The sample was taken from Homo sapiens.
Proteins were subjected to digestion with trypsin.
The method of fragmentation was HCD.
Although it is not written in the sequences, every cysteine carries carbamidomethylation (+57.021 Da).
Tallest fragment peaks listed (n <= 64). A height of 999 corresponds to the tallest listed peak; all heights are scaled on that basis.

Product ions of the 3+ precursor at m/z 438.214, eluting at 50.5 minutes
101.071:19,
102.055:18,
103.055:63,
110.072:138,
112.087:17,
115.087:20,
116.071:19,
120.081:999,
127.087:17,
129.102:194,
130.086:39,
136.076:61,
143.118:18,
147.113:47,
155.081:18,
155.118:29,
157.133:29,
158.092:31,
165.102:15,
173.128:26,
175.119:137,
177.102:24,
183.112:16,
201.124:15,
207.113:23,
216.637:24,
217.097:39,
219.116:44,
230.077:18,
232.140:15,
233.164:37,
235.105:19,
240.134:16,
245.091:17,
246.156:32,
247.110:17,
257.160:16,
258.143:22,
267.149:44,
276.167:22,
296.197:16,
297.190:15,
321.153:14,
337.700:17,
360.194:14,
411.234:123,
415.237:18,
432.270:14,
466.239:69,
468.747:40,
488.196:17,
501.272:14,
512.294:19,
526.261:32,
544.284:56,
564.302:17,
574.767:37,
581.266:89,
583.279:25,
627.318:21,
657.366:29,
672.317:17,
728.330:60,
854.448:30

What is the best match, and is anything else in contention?
FNDDFIETRR [0.99]

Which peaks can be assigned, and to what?
immonium E = 102.06, immonium R-NH3 = 112.09, immonium F = 120.08, y1-NH3+ = 158.09, y1+ = 175.12, y3++ = 216.64, int(ND) = 230.08, b2-NH3+ = 245.09, y5++ = 337.70, y6++ = 411.23, y3-NH3+ = 415.24, y3+ = 432.27, y7++ = 468.75, y8++ = 526.26, y4-NH3+ = 544.28, y9-NH3++ = 574.77, y9++ = 583.28, y5-NH3+ = 657.37

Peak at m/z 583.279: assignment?
m/z 583.279 is labelled y9++, which refers to the last 9 residues (NDDFIETRR), charge 2+.